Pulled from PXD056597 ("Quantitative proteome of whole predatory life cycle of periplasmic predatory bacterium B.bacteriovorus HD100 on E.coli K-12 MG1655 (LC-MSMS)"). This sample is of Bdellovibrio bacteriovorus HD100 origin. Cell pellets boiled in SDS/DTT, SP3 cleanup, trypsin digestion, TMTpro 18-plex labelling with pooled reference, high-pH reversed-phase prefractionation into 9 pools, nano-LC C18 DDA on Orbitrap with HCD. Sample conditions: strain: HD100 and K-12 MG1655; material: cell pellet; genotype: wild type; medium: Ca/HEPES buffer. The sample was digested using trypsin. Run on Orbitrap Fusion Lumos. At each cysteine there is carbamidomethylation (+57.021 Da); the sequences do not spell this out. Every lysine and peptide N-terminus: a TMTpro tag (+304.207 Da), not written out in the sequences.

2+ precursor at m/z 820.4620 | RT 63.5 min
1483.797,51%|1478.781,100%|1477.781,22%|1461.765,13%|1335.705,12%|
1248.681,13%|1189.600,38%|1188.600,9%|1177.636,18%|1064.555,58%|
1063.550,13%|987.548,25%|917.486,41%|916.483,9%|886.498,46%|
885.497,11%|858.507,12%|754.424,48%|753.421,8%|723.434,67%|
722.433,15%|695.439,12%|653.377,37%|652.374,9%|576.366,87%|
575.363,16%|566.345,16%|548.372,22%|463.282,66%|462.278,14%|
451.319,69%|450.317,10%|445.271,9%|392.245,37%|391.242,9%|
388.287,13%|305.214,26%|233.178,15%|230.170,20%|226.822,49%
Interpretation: SAIFYTSDK (99%)
Modified residues: only the fixed ones; Theoretical neutral mass: 1638.9114 Da; Bond coverage: 8 of 8; Neutral mass: 1638.909 Da; Residues whose order the peaks leave open: none
Peak labels: 305.214 tag ion, 392.245 b1, 445.271 b2-H2O, 451.319 y1, 463.282 b2, 548.372 a3, 566.345 y2, 576.366 b3, 653.377 y3, 695.439 a4, 723.434 b4, 754.424 y4, 858.507 a5, 886.498 b5, 917.486 y5, 987.548 b6, 1064.555 y6, 1177.636 y7, 1189.600 b8, 1248.681 y8